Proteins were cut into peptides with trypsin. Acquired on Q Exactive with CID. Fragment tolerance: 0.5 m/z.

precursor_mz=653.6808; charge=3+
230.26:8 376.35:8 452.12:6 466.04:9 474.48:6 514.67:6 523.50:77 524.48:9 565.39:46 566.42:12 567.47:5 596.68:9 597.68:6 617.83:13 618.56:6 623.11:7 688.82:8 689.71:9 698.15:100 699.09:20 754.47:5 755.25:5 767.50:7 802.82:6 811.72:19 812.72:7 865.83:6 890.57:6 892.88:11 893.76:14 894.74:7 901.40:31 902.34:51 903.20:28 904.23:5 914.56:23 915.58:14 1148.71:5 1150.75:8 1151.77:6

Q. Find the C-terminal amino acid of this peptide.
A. R, that is, arginine.

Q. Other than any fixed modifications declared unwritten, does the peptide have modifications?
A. Yes. Mods: a TMT 6/10/11-plex tag on the N-terminus and a TMT 6/10/11-plex tag on K1.

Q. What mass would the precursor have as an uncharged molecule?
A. Result 1958.021 Da; calc: (m/z − 1.00728) × 3.

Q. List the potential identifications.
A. [TMT6plex]-K[TMT6plex]NTQDFSDINYR [99%]

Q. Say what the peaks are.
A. 452.12 -> y3 | 466.04 -> b4++ | 523.50 -> b5++ | 565.39 -> y4 | 566.42 -> y4 13C | 596.68 -> b6++ | 688.82 -> b8-H2O++ | 698.15 -> b8++ | 754.47 -> b9++ | 767.50 -> y6 | 811.72 -> b10++ | 892.88 -> b11++ | 914.56 -> y7 | 915.58 -> y7 13C